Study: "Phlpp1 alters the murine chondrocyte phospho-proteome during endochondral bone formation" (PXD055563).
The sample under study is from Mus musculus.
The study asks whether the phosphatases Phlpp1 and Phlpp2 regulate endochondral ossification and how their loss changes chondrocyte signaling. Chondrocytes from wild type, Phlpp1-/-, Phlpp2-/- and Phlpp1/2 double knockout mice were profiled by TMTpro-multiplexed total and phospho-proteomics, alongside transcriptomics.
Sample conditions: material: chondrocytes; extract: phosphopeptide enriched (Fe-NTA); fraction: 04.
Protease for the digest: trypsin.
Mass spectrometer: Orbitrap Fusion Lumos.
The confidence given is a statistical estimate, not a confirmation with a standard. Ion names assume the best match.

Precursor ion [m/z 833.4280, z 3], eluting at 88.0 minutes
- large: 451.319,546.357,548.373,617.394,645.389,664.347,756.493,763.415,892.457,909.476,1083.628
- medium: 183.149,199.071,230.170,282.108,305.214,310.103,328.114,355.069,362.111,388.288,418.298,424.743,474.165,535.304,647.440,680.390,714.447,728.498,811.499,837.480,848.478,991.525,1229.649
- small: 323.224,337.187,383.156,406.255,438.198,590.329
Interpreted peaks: y1 = 451.32, y2 = 548.37, y5 = 909.48, b1 = 418.30, b2 = 546.36, b4 = 756.49, b8 = 1229.65, y3-H3PO4 = 617.39, y4-H3PO4 = 714.45, y5-H3PO4 = 811.50, y5-NH3 = 892.46, y5-H3PO4++ = 406.26, a4 = 728.50, internal PPS(ph) = 362.11, internal PSC(cam)E = 474.17, tag ion = 305.21
Proposed peptide: (tmtpro)-LQPLPSC(cam)EVC(cam)TPPS(ph)PK(tmtpro)
Certainty: 0.99
Molecular formula: C94[13C]14H179N22[15N]4O34PS2 | Monoisotopic mass: 2497.2607 Da | Matched intensity: 58% | Bond coverage: 7 of 15 | Source protein: Regulator of G-protein signaling 19 (Rgs19, Q9CX84) | Organism: Mus musculus | Observed mass: 2497.262 Da | Residues the ladder does not order: P3-L4, P5-E8, V9-T11, P12-S14